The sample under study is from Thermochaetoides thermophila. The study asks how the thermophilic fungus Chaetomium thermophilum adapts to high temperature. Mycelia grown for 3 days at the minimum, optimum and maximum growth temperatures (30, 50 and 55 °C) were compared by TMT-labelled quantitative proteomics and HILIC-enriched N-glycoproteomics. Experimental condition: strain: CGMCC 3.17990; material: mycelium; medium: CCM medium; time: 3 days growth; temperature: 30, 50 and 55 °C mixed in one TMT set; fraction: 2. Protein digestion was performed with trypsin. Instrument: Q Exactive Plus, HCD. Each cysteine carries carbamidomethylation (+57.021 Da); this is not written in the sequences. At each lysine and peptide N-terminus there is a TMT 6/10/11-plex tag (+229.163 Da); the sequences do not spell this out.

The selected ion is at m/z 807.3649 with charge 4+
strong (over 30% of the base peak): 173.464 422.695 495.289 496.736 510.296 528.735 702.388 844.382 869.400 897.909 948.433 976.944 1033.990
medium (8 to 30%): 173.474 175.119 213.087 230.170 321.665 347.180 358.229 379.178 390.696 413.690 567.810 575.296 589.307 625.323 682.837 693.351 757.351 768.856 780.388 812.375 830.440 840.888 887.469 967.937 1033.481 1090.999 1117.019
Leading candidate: unassigned
Measured neutral mass: 3225.430 Da